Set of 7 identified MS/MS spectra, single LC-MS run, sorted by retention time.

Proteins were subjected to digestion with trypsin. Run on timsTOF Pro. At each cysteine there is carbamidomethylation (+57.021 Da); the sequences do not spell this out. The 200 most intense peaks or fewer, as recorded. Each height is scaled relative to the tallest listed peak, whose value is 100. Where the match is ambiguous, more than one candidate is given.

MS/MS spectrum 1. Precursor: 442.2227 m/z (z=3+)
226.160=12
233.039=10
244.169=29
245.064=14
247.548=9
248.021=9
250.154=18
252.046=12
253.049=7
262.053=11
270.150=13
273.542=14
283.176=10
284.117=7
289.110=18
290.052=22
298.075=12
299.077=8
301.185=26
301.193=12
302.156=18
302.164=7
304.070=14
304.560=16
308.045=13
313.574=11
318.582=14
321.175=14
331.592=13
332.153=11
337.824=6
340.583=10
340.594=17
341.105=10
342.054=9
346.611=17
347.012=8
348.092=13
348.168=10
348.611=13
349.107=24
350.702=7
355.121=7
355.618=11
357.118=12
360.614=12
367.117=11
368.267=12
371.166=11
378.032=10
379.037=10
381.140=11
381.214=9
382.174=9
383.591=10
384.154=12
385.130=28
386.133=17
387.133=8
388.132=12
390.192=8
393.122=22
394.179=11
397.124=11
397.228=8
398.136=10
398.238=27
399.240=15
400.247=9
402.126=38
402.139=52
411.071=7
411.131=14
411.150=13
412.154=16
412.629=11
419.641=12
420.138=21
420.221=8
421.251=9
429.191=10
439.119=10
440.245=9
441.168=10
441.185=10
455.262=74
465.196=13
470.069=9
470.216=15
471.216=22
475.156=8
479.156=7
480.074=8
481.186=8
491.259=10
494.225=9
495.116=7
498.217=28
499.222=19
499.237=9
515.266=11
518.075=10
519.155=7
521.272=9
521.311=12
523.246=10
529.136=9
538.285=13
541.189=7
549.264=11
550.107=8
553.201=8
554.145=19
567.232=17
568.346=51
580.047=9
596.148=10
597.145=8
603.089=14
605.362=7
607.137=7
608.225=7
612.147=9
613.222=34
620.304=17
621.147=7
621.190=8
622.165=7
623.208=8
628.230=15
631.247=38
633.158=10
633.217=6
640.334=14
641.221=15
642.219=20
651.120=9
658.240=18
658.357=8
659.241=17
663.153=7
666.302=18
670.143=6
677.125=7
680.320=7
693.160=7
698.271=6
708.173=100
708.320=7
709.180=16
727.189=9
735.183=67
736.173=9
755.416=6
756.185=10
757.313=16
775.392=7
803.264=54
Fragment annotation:
m/z 244.169: y(2)
m/z 301.185: y(3)
m/z 398.238: y(4)
m/z 455.262: y(5)
m/z 568.346: y(6)
m/z 385.130: b(3)
m/z 498.217: b(4)
m/z 658.240: b(5)
m/z 757.313: b(6)
m/z 283.176: y(3)-18
m/z 381.214: y(4)-17
m/z 367.117: b(3)-18
m/z 470.216: a(4)
m/z 399.240: y(4) 13C
m/z 499.222: b(4) 13C
Candidate: CSHLCVLGPGPK [99%]
Bond coverage: 8 of 11 | Residues whose order the peaks leave open: C1-H3, P11-K12

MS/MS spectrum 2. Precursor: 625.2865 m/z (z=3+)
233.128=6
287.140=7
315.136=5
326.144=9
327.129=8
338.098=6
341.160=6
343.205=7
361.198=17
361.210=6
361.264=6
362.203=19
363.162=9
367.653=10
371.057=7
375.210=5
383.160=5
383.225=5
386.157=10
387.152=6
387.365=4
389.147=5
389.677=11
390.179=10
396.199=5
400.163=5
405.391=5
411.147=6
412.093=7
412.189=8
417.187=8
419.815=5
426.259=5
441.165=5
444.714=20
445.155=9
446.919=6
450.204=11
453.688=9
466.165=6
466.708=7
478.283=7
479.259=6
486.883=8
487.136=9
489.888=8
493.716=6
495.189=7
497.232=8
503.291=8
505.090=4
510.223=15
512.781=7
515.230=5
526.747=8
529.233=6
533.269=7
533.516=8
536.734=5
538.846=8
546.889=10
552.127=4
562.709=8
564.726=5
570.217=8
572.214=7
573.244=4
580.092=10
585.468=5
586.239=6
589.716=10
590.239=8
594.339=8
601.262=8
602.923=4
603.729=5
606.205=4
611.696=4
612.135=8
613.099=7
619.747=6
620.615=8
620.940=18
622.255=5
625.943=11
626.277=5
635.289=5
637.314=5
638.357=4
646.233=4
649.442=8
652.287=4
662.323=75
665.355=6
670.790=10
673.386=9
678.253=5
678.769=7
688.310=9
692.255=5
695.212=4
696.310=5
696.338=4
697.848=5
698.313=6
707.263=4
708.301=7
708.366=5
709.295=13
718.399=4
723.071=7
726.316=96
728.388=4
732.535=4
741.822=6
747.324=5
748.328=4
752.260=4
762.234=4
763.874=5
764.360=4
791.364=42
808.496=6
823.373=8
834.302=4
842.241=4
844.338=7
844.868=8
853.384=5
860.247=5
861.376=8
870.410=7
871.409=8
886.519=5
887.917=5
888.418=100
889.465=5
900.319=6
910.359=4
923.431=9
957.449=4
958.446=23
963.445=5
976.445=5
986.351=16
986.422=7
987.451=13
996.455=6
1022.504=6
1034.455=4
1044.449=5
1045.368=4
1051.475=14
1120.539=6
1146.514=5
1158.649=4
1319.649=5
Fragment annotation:
m/z 361.198: y(2)
m/z 662.323: y(5)
m/z 791.364: y(6)
m/z 888.418: y(7)
m/z 444.714: y(7)^2
m/z 1051.475: y(8)
m/z 747.324: y(13)^2
m/z 726.316: b(8)
m/z 823.373: b(9)
m/z 412.189: b(9)^2
m/z 986.422: b(10)
m/z 493.716: b(10)^2
m/z 870.410: y(7)-18
m/z 871.409: y(7)-17
m/z 1034.455: y(8)-17
m/z 450.204: b(5)-18
m/z 326.144: b(7)-18^2
m/z 708.301: b(8)-18
m/z 709.295: b(8)-17
Candidate: GSHVSSNGPYPESVDWR [90%]
Bond coverage: 7 of 16 | Residues whose order the peaks leave open: G1-V4, S5-G8, S13-D15, W16-R17

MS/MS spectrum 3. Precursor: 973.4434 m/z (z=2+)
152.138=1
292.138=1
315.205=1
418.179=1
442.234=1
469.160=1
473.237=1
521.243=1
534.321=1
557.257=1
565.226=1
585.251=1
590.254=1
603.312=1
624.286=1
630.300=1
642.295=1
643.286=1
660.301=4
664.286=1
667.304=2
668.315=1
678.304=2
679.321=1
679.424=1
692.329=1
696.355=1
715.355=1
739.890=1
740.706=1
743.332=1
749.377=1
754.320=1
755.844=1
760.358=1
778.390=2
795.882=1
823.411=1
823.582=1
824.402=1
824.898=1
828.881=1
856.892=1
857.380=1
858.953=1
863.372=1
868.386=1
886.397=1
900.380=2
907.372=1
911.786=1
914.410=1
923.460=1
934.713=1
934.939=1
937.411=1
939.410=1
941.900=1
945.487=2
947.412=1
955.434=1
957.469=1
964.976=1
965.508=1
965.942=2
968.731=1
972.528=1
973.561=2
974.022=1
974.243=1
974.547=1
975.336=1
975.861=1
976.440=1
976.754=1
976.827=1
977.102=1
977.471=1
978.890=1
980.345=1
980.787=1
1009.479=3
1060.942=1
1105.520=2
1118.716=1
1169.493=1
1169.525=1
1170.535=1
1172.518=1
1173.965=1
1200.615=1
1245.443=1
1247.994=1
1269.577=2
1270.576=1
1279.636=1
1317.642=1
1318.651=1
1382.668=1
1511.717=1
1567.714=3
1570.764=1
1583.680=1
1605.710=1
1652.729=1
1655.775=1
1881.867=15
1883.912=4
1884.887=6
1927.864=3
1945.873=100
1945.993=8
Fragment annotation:
m/z 667.304: y(5)
m/z 823.411: y(6)
m/z 1009.479: y(8)
m/z 1169.493: y(9)
m/z 585.251: y(9)^2
m/z 755.844: y(12)^2
m/z 1567.714: y(13)
m/z 565.226: b(6)
m/z 678.304: b(7)
m/z 937.411: b(9)
m/z 900.380: b(16)^2
m/z 603.312: y(5)-64
m/z 660.301: b(7)-18
m/z 1652.729: b(15)-18
m/z 1945.873: parent
Candidate: SFGSGELVCGERPM[Oxidation]FEK [90%]
Bond coverage: 9 of 16 | Residues whose order the peaks leave open: S1-S4, G10-E11, P13-E16

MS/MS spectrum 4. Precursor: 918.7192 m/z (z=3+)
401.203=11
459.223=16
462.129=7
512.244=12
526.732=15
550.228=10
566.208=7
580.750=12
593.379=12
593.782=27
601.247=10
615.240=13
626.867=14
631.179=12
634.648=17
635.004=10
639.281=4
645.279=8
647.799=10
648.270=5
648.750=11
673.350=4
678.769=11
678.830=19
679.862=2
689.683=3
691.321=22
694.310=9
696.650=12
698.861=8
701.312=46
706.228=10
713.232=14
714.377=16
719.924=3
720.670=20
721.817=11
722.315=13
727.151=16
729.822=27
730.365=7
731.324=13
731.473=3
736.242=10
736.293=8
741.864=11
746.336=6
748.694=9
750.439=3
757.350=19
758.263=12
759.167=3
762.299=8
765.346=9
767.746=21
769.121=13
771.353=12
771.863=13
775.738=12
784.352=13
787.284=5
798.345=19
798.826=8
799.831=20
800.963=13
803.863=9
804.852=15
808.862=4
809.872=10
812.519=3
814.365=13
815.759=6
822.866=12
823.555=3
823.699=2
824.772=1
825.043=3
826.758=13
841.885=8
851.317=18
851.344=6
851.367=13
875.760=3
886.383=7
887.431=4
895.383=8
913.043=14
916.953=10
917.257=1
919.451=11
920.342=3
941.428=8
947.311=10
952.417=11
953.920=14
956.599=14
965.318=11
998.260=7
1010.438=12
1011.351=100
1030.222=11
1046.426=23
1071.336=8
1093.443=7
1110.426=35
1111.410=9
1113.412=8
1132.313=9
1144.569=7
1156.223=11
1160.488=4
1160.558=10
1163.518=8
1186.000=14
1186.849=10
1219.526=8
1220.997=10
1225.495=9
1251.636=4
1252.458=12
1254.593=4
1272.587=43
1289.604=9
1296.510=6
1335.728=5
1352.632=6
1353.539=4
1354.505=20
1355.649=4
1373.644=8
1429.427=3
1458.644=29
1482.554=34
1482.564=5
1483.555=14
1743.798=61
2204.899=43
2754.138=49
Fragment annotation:
m/z 550.228: y(4)
m/z 736.293: y(6)
m/z 851.317: y(7)
m/z 1011.351: y(8)
m/z 1110.426: y(9)
m/z 1296.510: y(10)
m/z 648.750: y(10)^2
m/z 1353.539: y(11)
m/z 1482.554: y(12)
m/z 1219.526: y(20)^2
m/z 757.350: b(6)
m/z 886.383: b(7)
m/z 1046.426: b(8)
m/z 1272.587: b(10)
m/z 701.312: b(11)^2
m/z 1458.644: b(12)
m/z 729.822: b(12)^2
m/z 822.866: b(13)^2
m/z 1743.798: b(14)
m/z 952.417: b(15)^2
m/z 2204.899: b(18)
m/z 1254.593: b(10)-18
m/z 814.365: b(13)-17^2
m/z 913.043: parent-17^3
m/z 2754.138: parent
m/z 462.129: CDGE internal
m/z 1483.555: y(12) 13C
Candidate: RCPQSQECLLEGWVCDGEQDCK [99%]
Bond coverage: 12 of 21 | Residues whose order the peaks leave open: R1-C2, P3-Q6, G17-E18, Q19-K22

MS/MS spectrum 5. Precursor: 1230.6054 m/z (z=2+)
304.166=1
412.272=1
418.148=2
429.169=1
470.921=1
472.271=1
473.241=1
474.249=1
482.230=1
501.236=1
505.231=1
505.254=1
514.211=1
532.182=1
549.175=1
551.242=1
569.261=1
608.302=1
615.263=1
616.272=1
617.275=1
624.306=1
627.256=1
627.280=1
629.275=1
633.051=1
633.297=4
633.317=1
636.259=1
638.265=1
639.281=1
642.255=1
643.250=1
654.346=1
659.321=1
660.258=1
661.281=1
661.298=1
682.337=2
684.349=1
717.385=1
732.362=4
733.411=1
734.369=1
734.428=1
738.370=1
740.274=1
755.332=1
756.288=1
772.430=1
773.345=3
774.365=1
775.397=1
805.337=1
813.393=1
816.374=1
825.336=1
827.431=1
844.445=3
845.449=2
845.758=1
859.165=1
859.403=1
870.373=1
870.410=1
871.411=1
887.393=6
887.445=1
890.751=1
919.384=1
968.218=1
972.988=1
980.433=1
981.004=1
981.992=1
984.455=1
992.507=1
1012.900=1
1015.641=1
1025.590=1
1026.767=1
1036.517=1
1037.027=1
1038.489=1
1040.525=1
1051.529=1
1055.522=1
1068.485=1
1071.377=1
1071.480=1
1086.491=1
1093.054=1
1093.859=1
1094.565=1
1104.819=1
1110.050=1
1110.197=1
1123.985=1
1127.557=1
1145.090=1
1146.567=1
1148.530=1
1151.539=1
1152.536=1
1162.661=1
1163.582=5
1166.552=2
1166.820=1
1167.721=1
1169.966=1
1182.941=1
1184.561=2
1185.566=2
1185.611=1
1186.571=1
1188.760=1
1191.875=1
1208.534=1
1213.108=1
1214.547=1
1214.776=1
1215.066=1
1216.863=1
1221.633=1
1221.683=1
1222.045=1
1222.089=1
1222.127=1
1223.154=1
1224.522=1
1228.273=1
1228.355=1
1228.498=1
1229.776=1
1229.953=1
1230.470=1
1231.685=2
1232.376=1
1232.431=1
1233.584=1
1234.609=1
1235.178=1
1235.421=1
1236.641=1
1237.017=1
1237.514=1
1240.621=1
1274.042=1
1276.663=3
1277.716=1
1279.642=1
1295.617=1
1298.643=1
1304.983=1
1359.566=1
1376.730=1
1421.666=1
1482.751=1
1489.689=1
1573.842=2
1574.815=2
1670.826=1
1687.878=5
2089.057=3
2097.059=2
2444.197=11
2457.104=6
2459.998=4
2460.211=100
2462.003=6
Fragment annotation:
m/z 304.166: y(2)
m/z 505.231: y(4)
m/z 633.297: y(5)
m/z 732.362: y(6)
m/z 992.507: y(8)
m/z 1163.582: y(10)
m/z 1276.663: y(11)
m/z 1573.842: y(14)
m/z 1687.878: y(15)
m/z 844.445: y(15)^2
m/z 981.004: y(17)^2
m/z 2089.057: y(19)
m/z 660.258: b(6)
m/z 773.345: b(7)
m/z 887.393: b(8)
m/z 984.455: b(9)
m/z 1184.561: b(11)
m/z 827.431: y(7)-18
m/z 1146.567: y(10)-17
m/z 1036.517: y(19)-17^2
m/z 482.230: b(5)-18
m/z 642.255: b(6)-18
m/z 755.332: b(7)-18
m/z 870.373: b(8)-17
m/z 1166.552: b(11)-18
m/z 1279.642: b(12)-18
m/z 859.403: a(8)
m/z 1222.089: parent-17^2
m/z 2460.211: parent
m/z 1037.027: y(19)-17^2 13C
m/z 1185.566: b(11) 13C
m/z 1186.571: b(11) 13C2
Candidate: EIEGACINPTVINGFIVQSNER [90%]
Bond coverage: 13 of 21 | Residues whose order the peaks leave open: E1-E3, G4-A5, T10-V11, N13-G14, F15-I16, S19-N20, E21-R22

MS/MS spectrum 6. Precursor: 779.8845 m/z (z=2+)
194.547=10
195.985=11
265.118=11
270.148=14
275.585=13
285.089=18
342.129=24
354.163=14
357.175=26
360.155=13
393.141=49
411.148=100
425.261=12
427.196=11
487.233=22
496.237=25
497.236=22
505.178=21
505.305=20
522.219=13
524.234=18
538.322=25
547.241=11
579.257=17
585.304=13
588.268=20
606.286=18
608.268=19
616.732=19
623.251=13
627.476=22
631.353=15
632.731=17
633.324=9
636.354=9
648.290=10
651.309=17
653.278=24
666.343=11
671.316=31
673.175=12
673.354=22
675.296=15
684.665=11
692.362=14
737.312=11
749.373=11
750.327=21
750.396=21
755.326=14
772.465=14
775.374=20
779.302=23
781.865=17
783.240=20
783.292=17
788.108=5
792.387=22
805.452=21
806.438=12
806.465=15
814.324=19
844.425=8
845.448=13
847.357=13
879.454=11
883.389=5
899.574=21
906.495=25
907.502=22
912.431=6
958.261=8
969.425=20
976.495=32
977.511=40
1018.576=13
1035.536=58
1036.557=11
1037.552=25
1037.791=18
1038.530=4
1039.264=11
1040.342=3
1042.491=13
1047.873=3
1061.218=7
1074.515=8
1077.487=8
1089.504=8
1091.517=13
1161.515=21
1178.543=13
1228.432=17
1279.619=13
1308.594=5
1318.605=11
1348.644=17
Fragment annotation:
m/z 805.452: y(7)
m/z 906.495: y(8)
m/z 1035.536: y(9)
m/z 411.148: b(4)
m/z 524.234: b(5)
m/z 653.278: b(6)
m/z 393.141: b(4)-18
m/z 883.389: b(8)-18
m/z 496.237: a(5)
m/z 907.502: y(8) 13C
Candidate: [Gln->pyro-Glu]-QPSDIETFSDIVPK [90%]
Bond coverage: 4 of 13 | Residues whose order the peaks leave open: Q1-D4, F8-K14

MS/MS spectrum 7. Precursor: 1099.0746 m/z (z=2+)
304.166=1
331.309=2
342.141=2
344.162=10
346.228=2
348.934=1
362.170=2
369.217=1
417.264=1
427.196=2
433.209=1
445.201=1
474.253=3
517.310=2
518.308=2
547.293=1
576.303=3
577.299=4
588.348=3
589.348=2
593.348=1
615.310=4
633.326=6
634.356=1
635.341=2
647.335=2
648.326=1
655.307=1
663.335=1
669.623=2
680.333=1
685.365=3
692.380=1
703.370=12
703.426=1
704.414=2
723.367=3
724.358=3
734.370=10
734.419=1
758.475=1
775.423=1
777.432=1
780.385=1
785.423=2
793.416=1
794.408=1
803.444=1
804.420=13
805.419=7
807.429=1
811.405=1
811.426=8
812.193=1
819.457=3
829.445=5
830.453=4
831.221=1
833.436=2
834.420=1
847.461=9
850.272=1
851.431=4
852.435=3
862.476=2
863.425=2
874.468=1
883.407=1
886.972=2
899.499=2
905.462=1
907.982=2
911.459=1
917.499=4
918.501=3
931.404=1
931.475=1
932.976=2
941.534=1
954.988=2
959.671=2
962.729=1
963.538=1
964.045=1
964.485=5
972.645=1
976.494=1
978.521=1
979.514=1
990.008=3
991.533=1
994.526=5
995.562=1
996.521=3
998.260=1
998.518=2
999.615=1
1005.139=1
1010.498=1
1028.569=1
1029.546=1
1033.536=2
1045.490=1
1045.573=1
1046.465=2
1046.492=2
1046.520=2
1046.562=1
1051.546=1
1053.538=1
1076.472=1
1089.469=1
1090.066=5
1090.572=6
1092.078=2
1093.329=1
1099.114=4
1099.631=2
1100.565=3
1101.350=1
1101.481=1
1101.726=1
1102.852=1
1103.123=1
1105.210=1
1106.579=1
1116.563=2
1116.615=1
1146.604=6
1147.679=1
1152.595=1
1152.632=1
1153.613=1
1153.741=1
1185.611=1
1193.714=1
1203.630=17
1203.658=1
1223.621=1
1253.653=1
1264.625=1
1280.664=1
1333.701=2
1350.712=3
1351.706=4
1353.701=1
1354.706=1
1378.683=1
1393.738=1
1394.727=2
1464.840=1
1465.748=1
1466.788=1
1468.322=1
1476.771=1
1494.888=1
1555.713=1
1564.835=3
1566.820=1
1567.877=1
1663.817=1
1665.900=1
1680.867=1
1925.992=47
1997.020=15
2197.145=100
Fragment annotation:
m/z 517.310: y(5)
m/z 588.348: y(6)
m/z 703.370: y(7)
m/z 804.420: y(8)
m/z 917.499: y(9)
m/z 1045.573: y(10)
m/z 1146.604: y(11)
m/z 1203.630: y(12)
m/z 1350.712: y(13)
m/z 1564.835: y(15)
m/z 1665.900: y(16)
m/z 833.436: y(16)^2
m/z 1925.992: y(18)
m/z 1997.020: y(19)
m/z 369.217: b(4)
m/z 633.326: b(6)
m/z 734.370: b(7)
m/z 847.461: b(8)
m/z 994.526: b(9)
m/z 1051.546: b(10)
m/z 1152.595: b(11)
m/z 1280.664: b(12)
m/z 1393.738: b(13)
m/z 1680.867: b(16)
m/z 685.365: y(7)-18
m/z 899.499: y(9)-18
m/z 1185.611: y(12)-18
m/z 954.988: y(18)-17^2
m/z 990.008: y(19)-18^2
m/z 1046.562: y(20)-18^2
m/z 615.310: b(6)-18
m/z 829.445: b(8)-18
m/z 1033.536: b(10)-18
m/z 1476.771: b(14)-18
m/z 1663.817: b(16)-17
m/z 819.457: a(8)
m/z 1090.066: parent-18^2
m/z 2197.145: parent
m/z 344.162: PYT-18 internal
m/z 362.170: PYT internal
m/z 433.209: APYT internal
m/z 576.303: PYTTL internal
m/z 723.367: PYTTLF internal
m/z 589.348: y(6) 13C
m/z 805.419: y(8) 13C
m/z 830.453: b(8)-18 13C
m/z 918.501: y(9) 13C
m/z 1090.572: parent-18^2 13C
m/z 1351.706: y(13) 13C
Candidate: SLAPYTTLFGTQLTDATAAVR [99%]
Bond coverage: 15 of 20 | Residues whose order the peaks leave open: S1-L2, T17-R21